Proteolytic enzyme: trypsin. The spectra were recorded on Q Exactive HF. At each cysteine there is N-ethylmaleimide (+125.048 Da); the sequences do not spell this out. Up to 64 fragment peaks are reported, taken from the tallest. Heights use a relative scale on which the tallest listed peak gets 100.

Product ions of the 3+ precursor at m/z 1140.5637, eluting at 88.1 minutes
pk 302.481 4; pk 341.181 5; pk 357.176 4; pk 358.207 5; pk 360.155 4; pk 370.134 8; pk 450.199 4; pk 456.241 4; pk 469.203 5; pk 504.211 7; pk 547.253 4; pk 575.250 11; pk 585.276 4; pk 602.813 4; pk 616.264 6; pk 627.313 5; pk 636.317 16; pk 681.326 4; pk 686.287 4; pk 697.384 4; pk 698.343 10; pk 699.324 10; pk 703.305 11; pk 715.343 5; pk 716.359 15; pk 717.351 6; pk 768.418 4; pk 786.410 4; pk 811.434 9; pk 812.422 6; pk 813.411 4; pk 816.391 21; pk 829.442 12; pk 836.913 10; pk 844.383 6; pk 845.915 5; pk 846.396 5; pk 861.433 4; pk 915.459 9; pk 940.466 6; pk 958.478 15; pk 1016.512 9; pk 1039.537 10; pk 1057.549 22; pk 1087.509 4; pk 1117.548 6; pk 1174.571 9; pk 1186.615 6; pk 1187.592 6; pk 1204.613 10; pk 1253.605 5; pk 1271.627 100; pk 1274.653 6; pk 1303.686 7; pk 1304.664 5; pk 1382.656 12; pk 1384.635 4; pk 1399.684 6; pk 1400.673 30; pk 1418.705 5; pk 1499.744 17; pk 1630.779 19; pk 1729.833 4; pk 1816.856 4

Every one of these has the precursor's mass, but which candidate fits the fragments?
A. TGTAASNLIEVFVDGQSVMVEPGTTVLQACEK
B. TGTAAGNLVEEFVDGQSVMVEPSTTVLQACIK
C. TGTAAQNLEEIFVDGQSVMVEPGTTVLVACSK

TGTAASNLIEVFVDGQSVMVEPGTTVLQACEK (A). The number of matched b and y ions is 22 for A, 1 for B and 0 for C.

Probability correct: 99%
Fragment matches: 1271.627 y11, 1400.673 y12, 1057.549 b11, 816.391 y6, 1630.779 y14, 1499.744 y13, 636.317 y11++, 716.359 b8, 958.478 b10, 829.442 b9, 1382.656 y12-H2O, 575.250 y4, 703.305 y5, 1204.613 b12, 698.343 b8-H2O, 1039.537 b11-H2O, 699.324 b8-NH3, 915.459 y7, 811.434 b9-H2O, 1016.512 y8, 1174.571 y10, 504.211 y3, 1303.686 b13, 1186.615 b12-H2O, 812.422 b9-NH3, 940.466 b10-H2O, 1187.592 b12-NH3, 1117.548 y9, 1253.605 y11-H2O, 627.313 y11-H2O++, 1418.705 b14, 686.287 y5-NH3, 456.241 internal PGTTV, 1816.856 y16, 357.176 internal PGTT, 360.155 internal MVE, 1729.833 y15